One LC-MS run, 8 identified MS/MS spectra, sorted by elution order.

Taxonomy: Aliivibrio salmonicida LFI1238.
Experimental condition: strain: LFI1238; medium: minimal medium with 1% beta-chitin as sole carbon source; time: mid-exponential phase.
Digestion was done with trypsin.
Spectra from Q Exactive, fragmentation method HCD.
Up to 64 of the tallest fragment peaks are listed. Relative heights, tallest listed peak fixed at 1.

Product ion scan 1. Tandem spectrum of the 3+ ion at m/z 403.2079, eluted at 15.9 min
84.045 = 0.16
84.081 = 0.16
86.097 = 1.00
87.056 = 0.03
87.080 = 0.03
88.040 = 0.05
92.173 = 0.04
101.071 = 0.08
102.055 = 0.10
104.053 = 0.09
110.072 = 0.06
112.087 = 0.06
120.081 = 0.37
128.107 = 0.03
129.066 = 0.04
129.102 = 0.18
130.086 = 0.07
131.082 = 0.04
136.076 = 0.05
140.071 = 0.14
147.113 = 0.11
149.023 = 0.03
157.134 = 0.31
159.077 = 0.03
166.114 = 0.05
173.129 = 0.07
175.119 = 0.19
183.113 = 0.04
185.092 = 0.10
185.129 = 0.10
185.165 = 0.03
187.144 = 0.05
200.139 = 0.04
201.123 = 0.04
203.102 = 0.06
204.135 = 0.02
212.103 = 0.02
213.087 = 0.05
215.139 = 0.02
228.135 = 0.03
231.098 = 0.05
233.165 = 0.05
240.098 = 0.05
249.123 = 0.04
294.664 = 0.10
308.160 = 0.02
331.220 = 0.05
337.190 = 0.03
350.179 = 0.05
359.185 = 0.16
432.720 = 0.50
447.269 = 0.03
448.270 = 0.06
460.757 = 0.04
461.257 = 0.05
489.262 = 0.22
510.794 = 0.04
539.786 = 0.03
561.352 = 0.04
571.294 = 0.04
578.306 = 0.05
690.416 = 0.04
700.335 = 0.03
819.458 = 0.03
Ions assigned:
  175.119 y1 +R
  331.220 y2 +R
  166.114 y2++
  294.664 y4++ +QE
  359.185 y5++ +E
  432.720 y6++ +F
  489.262 y7++ +L
  539.786 y8++ +T
  231.098 b2 +ET
  571.294 y4-NH3
  700.335 y5-NH3
  350.179 y5-H2O++
  213.087 b2-H2O
  102.055 a1
  203.102 a2
  187.144 int. TL-CO
  215.139 int. TL
  84.045 E-H2O immonium
  86.097 L/I immonium
  101.071 Q immonium
  112.087 R-NH3 immonium
  120.081 F immonium
ID: ETLFEQERR
Reliability: confident, 99%
Mods: none
Mass error: +2.1 ppm
Cleavages seen: 7 of 8
Source protein: Amidophosphoribosyltransferase (purF, B6EIX1)
Taxon: Aliivibrio salmonicida
Neutral mass: 1206.602 Da

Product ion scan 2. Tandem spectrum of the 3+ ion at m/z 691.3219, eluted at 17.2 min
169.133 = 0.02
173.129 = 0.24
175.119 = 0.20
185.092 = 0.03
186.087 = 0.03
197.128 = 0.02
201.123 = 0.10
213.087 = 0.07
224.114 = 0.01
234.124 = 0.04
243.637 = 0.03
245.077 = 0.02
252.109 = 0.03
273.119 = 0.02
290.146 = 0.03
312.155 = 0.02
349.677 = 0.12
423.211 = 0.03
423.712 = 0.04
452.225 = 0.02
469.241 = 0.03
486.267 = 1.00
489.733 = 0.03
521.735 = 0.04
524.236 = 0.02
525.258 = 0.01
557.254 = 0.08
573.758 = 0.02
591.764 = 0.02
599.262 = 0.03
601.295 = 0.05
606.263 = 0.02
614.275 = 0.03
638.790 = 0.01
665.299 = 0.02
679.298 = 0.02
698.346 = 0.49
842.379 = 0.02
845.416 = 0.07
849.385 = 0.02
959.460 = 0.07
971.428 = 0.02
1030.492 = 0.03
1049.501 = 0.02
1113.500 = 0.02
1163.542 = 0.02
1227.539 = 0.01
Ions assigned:
  175.119 y1 +R
  290.146 y2 +D
  486.267 y4 +PV
  243.637 y4++
  601.295 y5 +D
  698.346 y6 +P
  349.677 y6++
  845.416 y7 +F
  423.211 y7++
  959.460 y8 +N
  1030.492 y9 +A
  201.123 b2 +TV
  452.225 b4 +NH
  599.262 b5 +M[Oxidation]
  842.379 b7 +KD
  971.428 b8 +E
  521.735 b9++ +A
  1113.500 b10 +A
  557.254 b10++
  1227.539 b11 +N
  614.275 b11++
  273.119 y2-NH3
  469.241 y4-NH3
  1049.501 b10-CH4SO
  1163.542 b11-CH4SO
  679.298 b12-NH3++
  173.129 a2
  169.133 int. PV-CO
  185.092 int. PD-CO
  186.087 int. AN
  197.128 int. PV
  213.087 int. PD
  224.114 int. NH-CO
  245.077 int. DE
  252.109 int. NH
  312.155 int. DPV
  524.236 int. PDPVD
  423.712 y7++ M+1
ID: TVNHM[Oxidation]KDEAANFPDPVDR
Reliability: confident, 99%
Mods: oxidation on M5
Mass error: +0.5 ppm
Cleavages seen: 13 of 17
Source protein: RNA polymerase-binding transcription factor DksA (dksA, B6ELD7)
Taxon: Aliivibrio salmonicida
Neutral mass: 2070.944 Da

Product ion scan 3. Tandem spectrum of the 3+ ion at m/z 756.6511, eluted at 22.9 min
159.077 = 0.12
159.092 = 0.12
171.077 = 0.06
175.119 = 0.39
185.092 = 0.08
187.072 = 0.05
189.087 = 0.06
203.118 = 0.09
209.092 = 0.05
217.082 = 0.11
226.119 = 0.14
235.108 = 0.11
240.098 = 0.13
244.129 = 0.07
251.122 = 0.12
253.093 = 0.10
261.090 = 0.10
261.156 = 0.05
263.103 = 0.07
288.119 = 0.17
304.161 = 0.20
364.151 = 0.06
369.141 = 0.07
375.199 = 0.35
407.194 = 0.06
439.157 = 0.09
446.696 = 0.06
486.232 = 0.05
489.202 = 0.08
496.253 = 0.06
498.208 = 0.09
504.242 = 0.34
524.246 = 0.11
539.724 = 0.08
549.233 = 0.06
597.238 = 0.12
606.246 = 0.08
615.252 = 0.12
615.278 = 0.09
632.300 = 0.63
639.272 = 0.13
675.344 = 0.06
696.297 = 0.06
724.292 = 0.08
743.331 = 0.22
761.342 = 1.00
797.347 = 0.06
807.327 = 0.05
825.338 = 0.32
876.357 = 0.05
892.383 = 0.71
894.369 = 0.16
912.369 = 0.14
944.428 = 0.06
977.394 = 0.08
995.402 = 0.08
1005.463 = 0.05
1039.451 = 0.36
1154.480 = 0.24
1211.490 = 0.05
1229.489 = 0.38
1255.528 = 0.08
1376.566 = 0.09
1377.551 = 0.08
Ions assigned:
  175.119 y1 +R
  304.161 y2 +E
  375.199 y3 +A
  504.242 y4 +E
  632.300 y5 +Q
  761.342 y6 +E
  892.383 y7 +M
  446.696 y7++
  1039.451 y8 +F
  1154.480 y9 +D
  1255.528 y10 +T
  159.077 b2 +TG
  288.119 b3 +E
  524.246 b5 +VH
  639.272 b6 +D
  696.297 b7 +G
  825.338 b8 +E
  912.369 b9 +S
  1229.489 b12 +TTD
  615.252 b12++
  1376.566 b13 +F
  486.232 y4-H2O
  615.278 y5-NH3
  743.331 y6-H2O
  807.327 b8-H2O
  995.402 b10-H2O
  498.208 b10-H2O++
  1211.490 b12-H2O
  606.246 b12-H2O++
  496.253 a5
  797.347 a8
  171.077 int. ST-H2O
  187.072 int. GE
  189.087 int. ST
  217.082 int. ES
  235.108 int. DF-CO
  253.093 int. HD
  261.090 int. ME
  263.103 int. DF
  364.151 int. TDF
  439.157 int. HDGE
ID: TGEVHDGESTTDFMEQEAER
Reliability: confident, 99%
Mods: none
Mass error: +1.3 ppm
Cleavages seen: 17 of 19
Source protein: Elongation factor G (fusA, B6ENH1)
Taxon: Aliivibrio salmonicida
Neutral mass: 2266.931 Da

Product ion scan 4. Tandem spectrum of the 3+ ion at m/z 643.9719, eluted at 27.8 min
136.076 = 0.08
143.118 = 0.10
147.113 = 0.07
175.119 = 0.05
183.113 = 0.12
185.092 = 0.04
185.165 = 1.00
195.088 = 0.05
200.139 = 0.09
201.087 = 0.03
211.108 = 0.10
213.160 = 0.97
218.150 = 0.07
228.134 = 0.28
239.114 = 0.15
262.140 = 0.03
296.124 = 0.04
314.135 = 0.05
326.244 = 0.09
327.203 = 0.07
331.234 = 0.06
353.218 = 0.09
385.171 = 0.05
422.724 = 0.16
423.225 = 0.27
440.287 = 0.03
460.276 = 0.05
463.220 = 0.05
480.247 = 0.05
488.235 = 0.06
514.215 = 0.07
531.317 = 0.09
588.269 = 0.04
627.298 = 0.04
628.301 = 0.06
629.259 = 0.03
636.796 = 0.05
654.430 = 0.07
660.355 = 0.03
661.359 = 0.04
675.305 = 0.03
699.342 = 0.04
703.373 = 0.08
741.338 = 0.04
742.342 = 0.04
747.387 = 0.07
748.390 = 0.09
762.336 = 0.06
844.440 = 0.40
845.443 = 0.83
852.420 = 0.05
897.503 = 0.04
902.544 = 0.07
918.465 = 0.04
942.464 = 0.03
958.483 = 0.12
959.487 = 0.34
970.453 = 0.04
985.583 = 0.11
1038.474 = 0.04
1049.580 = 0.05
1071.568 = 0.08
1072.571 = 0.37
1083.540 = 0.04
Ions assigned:
  147.113 y1 +K
  262.140 y2 +D
  488.235 y4 +PE
  1038.474 y9
  588.269 y10++ +H
  636.796 y11++ +P
  211.108 b2 +[Gln->pyro-Glu]-QV
  183.113 a2
  136.076 Y immonium
ID: [Gln->pyro-Glu]-QVGIYNPHGQTYTPEDK
Reliability: fairly confident, 90%
Mods: cyclisation to pyroglutamate on the N-terminus
Mass error: +1.8 ppm
Cleavages seen: 7 of 16
Source protein: Pyruvate dehydrogenase E1 component (aceE, B6ELF6)
Taxon: Aliivibrio salmonicida
Neutral mass: 1928.894 Da

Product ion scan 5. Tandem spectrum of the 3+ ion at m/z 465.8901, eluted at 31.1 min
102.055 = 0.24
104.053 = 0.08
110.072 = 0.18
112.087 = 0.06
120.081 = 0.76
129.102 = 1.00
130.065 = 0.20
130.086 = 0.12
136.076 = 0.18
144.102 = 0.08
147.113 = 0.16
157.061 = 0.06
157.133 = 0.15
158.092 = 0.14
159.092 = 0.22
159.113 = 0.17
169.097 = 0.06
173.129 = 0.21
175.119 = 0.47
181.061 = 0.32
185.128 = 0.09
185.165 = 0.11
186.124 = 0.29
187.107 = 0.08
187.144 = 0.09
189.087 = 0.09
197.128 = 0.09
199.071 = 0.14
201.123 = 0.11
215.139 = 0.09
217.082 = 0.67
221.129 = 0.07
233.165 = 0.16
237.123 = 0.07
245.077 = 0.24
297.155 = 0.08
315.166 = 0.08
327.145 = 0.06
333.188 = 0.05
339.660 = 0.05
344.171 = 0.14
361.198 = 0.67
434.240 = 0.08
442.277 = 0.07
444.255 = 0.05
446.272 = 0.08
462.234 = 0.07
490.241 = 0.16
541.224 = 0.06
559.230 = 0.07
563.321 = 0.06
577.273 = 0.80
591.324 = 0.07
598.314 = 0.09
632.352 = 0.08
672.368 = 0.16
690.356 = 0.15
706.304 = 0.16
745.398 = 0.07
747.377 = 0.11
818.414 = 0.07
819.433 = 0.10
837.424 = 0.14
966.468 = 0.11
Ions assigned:
  175.119 y1 +R
  361.198 y2 +W
  490.241 y3 +E
  577.273 y4 +S
  690.356 y5 +L
  837.424 y6 +F
  966.468 y7 +E
  245.077 b2 +DE
  559.230 b5 +GKE
  706.304 b6 +F
  158.092 y1-NH3
  344.171 y2-NH3
  541.224 b5-H2O
  217.082 a2
  173.129 int. LS-CO
  186.124 int. GK
  201.123 int. LS
  297.155 int. EGK-H2O
  315.166 int. EGK
  462.234 int. GKEF
  102.055 E immonium
  112.087 R-NH3 immonium
  120.081 F immonium
  159.092 W immonium
ID: DEGKEFLSEWR
Reliability: confident, 99%
Mods: none
Mass error: +1.3 ppm
Cleavages seen: 8 of 10
Source protein: Chaperone protein HtpG (htpG, B6EHJ9)
Taxon: Aliivibrio salmonicida
Neutral mass: 1394.648 Da
Probably co-isolated: LADWLSAR, charge 2, m/z 466.25; its peaks: b2 185.128, y3 333.188, y4 446.272, y5 632.352, y6 747.377, y7 818.414

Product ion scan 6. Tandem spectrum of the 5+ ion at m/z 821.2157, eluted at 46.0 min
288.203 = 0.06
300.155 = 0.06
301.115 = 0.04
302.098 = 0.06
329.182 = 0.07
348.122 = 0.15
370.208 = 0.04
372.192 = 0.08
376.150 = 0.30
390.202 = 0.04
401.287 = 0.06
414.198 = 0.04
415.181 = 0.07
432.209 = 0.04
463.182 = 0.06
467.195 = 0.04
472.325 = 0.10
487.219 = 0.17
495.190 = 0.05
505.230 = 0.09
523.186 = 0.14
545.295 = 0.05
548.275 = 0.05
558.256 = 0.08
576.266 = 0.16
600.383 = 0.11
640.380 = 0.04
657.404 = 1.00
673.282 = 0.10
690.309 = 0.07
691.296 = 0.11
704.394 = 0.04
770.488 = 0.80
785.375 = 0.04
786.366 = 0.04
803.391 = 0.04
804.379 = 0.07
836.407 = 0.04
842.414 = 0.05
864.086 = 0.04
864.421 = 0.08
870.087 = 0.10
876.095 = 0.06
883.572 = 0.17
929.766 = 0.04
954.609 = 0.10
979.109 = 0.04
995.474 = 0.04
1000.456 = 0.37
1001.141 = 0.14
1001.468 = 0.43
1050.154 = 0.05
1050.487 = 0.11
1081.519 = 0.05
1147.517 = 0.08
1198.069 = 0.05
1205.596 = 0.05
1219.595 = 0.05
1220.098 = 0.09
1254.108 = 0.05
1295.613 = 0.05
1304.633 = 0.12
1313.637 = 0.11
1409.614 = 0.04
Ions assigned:
  288.203 y2 +IR
  401.287 y3 +L
  472.325 y4 +A
  600.383 y5 +Q
  657.404 y6 +G
  770.488 y7 +I
  883.572 y8 +L
  954.609 y9 +A
  329.182 b3 +TLN
  1081.519 b19++
  1219.595 b21++ +LY
  842.414 b22+++ +S
  1313.637 b23++ +T
  876.095 b23+++
  1001.141 b26+++ +PYD
  1050.154 b27+++ +M[Oxidation]
  640.380 y6-NH3
  1254.108 b22-H2O++
  1304.633 b23-H2O++
  370.208 int. IGQA
  376.150 int. PYD
  523.186 int. PYDM[Oxidation]
  1001.468 b26+++ M+1
  1050.487 b27+++ M+1
  1220.098 b21++ M+1
ID: TLNLQNTHFANVHGLDRDDLYSTPYDM[Oxidation]ALIGQALIR
Reliability: fairly confident, 90%
Mods: oxidation on M27
Mass error: +1.0 ppm
Cleavages seen: 14 of 35
Source protein: serine-type D-Ala-D-Ala carboxypeptidase (dacA, B6EIF6)
Taxon: Aliivibrio salmonicida
Neutral mass: 4101.042 Da
Probably co-isolated: TMDFFPAYC[Carbamidomethyl]GSAFK, charge 2, m/z 821.36; its peaks: b3 348.122, b4 495.190, y9 1000.456, y10 1147.517, y12 1409.614

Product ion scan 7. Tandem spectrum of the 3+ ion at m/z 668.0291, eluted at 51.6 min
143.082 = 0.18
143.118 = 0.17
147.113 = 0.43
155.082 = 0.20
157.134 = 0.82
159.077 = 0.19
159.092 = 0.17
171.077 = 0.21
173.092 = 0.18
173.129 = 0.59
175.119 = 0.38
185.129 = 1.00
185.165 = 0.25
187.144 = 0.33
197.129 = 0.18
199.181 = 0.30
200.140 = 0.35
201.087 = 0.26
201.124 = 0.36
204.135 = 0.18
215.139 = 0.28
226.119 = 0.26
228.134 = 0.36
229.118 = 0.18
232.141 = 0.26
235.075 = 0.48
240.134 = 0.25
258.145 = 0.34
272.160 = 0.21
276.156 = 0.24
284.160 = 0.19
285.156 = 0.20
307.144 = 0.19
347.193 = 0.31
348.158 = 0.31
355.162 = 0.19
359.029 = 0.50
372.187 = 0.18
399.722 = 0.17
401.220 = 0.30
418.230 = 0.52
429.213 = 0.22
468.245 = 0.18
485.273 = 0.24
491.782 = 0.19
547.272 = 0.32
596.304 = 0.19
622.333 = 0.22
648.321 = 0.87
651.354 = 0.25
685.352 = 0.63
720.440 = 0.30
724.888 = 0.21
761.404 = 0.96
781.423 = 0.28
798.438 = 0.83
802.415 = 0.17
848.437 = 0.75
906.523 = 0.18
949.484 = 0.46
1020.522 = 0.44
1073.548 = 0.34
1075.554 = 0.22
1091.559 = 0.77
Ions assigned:
  147.113 y1 +K
  276.156 y2 +E
  347.193 y3 +A
  418.230 y4 +A
  547.272 y5 +E
  648.321 y6 +T
  761.404 y7 +L
  848.437 y8 +S
  949.484 y9 +T
  1020.522 y10 +A
  1091.559 y11 +A
  185.129 b2 +LA
  685.352 b7
  798.438 b8 +I
  258.145 y2-H2O
  1073.548 y11-H2O
  157.134 a2
  143.082 int. AA
  155.082 int. AT-H2O
  173.092 int. AT
  173.129 int. SL-CO
  187.144 int. LT-CO
  197.129 int. LT-H2O
  200.140 int. LN-CO
  201.087 int. AE
  201.124 int. SL
  215.139 int. LT
  228.134 int. LN
  285.156 int. GLN
  372.187 int. SGLN
ID: LAESGLNIIAATSLTEAAEK
Reliability: confident, 99%
Mods: none
Mass error: +1.2 ppm
Cleavages seen: 14 of 19
Source protein: Succinate--CoA ligase [ADP-forming] subunit beta (sucC, B6EHV6)
Taxon: Aliivibrio salmonicida
Neutral mass: 2001.065 Da

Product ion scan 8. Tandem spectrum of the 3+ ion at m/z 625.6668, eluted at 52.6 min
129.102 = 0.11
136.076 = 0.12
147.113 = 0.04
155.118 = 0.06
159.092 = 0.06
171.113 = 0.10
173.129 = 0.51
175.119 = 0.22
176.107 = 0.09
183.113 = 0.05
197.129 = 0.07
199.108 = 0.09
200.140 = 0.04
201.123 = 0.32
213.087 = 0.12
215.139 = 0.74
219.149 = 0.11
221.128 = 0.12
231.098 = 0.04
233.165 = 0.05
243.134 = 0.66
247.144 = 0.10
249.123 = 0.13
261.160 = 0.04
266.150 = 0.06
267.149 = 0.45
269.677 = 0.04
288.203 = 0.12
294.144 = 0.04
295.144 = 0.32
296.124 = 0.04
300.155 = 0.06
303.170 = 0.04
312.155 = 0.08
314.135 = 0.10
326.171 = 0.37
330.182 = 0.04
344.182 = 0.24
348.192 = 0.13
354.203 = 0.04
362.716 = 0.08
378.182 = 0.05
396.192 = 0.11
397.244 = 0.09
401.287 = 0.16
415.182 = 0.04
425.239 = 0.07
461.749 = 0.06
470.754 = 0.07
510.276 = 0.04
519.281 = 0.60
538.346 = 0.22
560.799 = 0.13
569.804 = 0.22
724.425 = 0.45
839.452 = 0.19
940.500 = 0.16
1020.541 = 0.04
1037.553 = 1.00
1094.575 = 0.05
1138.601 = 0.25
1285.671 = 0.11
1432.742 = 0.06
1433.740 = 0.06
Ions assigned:
  175.119 y1 +R
  288.203 y2 +L
  401.287 y3 +L
  538.346 y4 +H
  269.677 y4++
  724.425 y5 +W
  362.716 y5++
  839.452 y6 +D
  940.500 y7 +T
  470.754 y7++
  1037.553 y8 +P
  519.281 y8++
  1138.601 y9 +T
  569.804 y9++
  1285.671 y10 +F
  1432.742 y11 +F
  243.134 b2 +LE
  344.182 b3 +T
  354.203 y5-NH3++
  461.749 y7-H2O++
  510.276 y8-H2O++
  560.799 y9-H2O++
  326.171 b3-H2O
  425.239 b4-H2O
  215.139 a2
  171.113 int. TP-CO
  173.129 int. TV-CO
  183.113 int. TV-H2O
  199.108 int. TP
  201.123 int. TV
  213.087 int. ET-H2O
  219.149 int. VF-CO
  221.128 int. FT-CO
  231.098 int. ET
  247.144 int. VF
  249.123 int. FT
  267.149 int. FF-CO
  295.144 int. FF
  296.124 int. PTD-H2O
  300.155 int. TPT
  314.135 int. PTD
  330.182 int. TVF-H2O
  348.192 int. TVF
  378.182 int. FFT-H2O
  396.192 int. FFT
  415.182 int. TPTD
  159.092 W immonium
  1433.740 y11 M+1
ID: LETVFFTPTDWHLLR
Reliability: confident, 99%
Mods: none
Mass error: +3.1 ppm
Cleavages seen: 13 of 14
Source protein: Universal stress protein E (uspE, B6ELT9)
Taxon: Aliivibrio salmonicida
Neutral mass: 1873.979 Da